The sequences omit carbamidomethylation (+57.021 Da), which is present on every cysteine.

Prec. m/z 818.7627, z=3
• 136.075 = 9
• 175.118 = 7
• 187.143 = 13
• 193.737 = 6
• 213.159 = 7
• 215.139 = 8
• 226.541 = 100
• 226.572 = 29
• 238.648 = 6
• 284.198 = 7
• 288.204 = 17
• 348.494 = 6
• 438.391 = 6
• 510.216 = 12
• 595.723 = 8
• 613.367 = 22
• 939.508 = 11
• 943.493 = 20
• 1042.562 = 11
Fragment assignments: y1 +R at 175.118, y2 +L at 288.204, y5 +PID at 613.367, y8 +SNE at 943.493, y9 +V at 1042.562, b2 +TL at 215.139, b9-H2O at 939.508, a2 at 187.143
Sequence: TLTDLNLSVPATDAVSNEPIDLR - 0.90
Elemental formula: C105H176N28O39; Monoisotopic mass: 2453.2649 Da; Matched intensity: 36%; Bonds covered: 6 of 22; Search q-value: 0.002; Measured neutral mass: 2453.266 Da

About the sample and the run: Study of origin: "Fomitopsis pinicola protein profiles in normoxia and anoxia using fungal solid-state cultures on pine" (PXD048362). This one is from Fomitopsis pinicola. Digestion was done with trypsin. Note that the instrument was Orbitrap Exploris 480.